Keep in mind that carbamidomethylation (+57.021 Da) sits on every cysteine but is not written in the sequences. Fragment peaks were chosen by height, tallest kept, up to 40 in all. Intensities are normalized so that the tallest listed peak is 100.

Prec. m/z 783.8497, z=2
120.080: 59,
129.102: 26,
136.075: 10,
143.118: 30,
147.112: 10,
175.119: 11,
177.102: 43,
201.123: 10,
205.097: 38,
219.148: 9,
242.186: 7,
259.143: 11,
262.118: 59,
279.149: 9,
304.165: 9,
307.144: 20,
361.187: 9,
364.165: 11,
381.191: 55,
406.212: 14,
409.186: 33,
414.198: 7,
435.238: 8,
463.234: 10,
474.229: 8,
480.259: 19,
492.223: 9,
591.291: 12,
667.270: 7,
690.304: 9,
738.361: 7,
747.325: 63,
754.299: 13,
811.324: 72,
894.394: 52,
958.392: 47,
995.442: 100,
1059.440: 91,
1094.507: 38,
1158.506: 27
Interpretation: GFGFVTFGSEESM[Oxidation]R
Match confidence: very strong, 99%
Precursor error: +1.8 ppm; Matched intensity: 80%; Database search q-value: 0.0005
Fragment matches: 995.442 -> y9-CH4SO+ | 1059.440 -> y9+ | 811.324 -> y7+ | 747.325 -> y7-CH4SO+ | 120.080 -> imm. F | 262.118 -> b3+ | 381.191 -> a4+ | 894.394 -> y8-CH4SO+ | 958.392 -> y8+ | 177.102 -> a2+ | 205.097 -> b2+ | 1094.507 -> y10-CH4SO+ | 409.186 -> b4+ | 1158.506 -> b11+ | 754.299 -> y6+ | 591.291 -> b6-H2O+ | 175.119 -> y1+ | 201.123 -> int VT | 690.304 -> y6-CH4SO+ | 304.165 -> int GFV | 474.229 -> y4-CH4SO+ | 738.361 -> b7-H2O+ | 667.270 -> y5+

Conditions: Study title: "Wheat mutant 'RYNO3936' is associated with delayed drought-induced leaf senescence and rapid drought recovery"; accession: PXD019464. The sample originates from Triticum aestivum. The sample: material: leaf. Proteolysis: trypsin. The instrument used was Orbitrap Fusion.